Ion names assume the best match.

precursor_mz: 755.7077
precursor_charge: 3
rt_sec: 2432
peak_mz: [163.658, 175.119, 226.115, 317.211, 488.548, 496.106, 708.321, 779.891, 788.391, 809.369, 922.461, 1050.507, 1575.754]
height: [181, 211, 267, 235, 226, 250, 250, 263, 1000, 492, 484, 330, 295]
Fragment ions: 175.12: y1, 708.32: y5, 809.37: y6, 922.46: y7, 1050.51: y8, 1575.75: y13, 788.39: y13++, 226.12: int PQ
Suggested sequence: TPQYTVPANDKQITFEEQR (good)
Mods: none; Chemical formula: C99H153N27O34; Calculated monoisotopic mass: 2264.1073 Da; Precursor error: -2.7 ppm

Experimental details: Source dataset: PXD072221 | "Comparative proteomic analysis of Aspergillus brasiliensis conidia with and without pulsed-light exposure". Sample source (organism): Aspergillus brasiliensis CBS 101740. Sample conditions: strain: CBS 101740; material: conidia; treatment: untreated control; dose: 0 J/cm2. Enzyme: trypsin. Which instrument? Q Exactive HF.